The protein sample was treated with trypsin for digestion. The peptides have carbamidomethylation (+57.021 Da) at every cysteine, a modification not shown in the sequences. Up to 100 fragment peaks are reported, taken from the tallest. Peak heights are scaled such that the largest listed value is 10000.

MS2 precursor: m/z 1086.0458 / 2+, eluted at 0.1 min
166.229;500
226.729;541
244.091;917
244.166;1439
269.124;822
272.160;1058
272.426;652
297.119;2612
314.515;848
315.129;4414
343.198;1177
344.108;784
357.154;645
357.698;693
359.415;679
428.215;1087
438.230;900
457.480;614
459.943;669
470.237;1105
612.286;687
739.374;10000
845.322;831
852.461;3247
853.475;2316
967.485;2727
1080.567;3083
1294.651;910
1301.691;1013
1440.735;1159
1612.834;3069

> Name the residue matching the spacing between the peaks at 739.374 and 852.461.
Difference 113.087, in line with leucine or isoleucine (L/I) (residue mass 113.084).

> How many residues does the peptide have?
Peptide length = 20 residues.

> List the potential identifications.
ENALMATFNVIDLPGFGYAK
Match confidence: almost certain

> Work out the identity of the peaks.
mz,ion
438.23,y4
739.37,y7
852.46,y8
967.49,y9
1080.57,y10
1440.74,y13
1612.83,y15
244.09,b2
315.13,b3
428.22,b4
297.12,b3-H2O
612.29,b6-H2O

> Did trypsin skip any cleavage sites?
Missed sites: 0.

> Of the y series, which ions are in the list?
y4, y7, y8, y9, y10, y13 and y15.